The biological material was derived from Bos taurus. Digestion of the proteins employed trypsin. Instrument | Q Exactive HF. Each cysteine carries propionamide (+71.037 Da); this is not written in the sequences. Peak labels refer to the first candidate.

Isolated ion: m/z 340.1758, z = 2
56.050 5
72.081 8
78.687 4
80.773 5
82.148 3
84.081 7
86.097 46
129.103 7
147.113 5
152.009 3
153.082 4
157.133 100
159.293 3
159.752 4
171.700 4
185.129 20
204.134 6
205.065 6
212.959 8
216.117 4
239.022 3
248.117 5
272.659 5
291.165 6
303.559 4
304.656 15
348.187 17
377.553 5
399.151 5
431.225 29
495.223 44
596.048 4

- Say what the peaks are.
  84.081 is immonium K-NH3, 86.097 is immonium L/I, 129.103 is y_1-H2O+, 147.113 is y_1+, 157.133 is a_2+, 185.129 is b_2+, 204.134 is y_2+, 205.065 is int(M[Oxidation]G), 216.117 is y_5-CH4SO++, 248.117 is y_5++, 272.659 is y_6-CH4SO++, 291.165 is y_3+, 304.656 is y_6++, 348.187 is y_4+, 431.225 is y_5-CH4SO+, 495.223 is y_5+

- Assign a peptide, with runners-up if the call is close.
  AIM[Oxidation]GSGK 99%

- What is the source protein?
  Spermine synthase (SMS, Q3SZA5), residues 179 to 185.